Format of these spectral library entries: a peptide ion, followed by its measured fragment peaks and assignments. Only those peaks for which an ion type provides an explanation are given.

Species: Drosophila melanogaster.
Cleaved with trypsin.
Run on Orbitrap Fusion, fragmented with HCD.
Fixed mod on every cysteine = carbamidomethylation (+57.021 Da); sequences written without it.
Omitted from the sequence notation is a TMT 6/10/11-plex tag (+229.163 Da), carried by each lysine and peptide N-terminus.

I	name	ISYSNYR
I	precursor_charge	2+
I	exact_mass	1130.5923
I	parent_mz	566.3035
#m/z,Rel. Int.,Ion
112.0868,127,imm. R-NH3
136.0754,942,imm. Y
158.0921,229,y1-NH3
175.1186,605,y1
202.0818,79,int SN
223.1072,158,int SY-CO
230.1696,999,intact tag
233.0917,40,int SY-H2O
250.1180,99,int NY-CO
251.1021,138,int SY
278.1129,40,int NY
315.2587,232,a1
320.1234,87,int SYS-H2O
321.1552,208,y2-NH3
338.1342,43,int SYS
338.1817,109,y2
343.2536,234,b1
365.1449,73,int YSN
402.2901,35,a2
412.2752,51,b2-H2O
430.2856,353,b2
435.1984,142,y3-NH3
452.2236,43,y3
522.2285,51,y4-NH3
539.2566,65,y4
557.2971,47,parent-H2O^2+
575.3384,65,b3-H2O
593.3486,313,b3
652.3857,82,a4
662.3694,134,b4-H2O
680.3805,314,b4
702.3195,82,y5
766.4282,129,a5
772.3233,35,y6-NH3
776.4128,80,b5-H2O
789.3511,409,y6
794.4232,375,b5
929.4940,48,a6
957.4808,38,b6
Estimated probability: 99%

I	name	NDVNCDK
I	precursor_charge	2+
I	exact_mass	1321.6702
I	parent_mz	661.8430
#m/z,Rel. Int.,Ion
133.0430,64,imm. C(cam)
230.1697,999,intact tag
316.2186,64,a1
344.2119,58,b1
376.2752,534,y1
459.2394,499,b2
491.3016,46,y2
558.3076,102,b3
644.3572,50,a4
653.3279,101,parent-NH3^2+
672.3505,83,b4
765.3762,172,y4
864.4453,188,y5
947.4069,216,b6
979.4683,127,y6
Estimated probability: 99%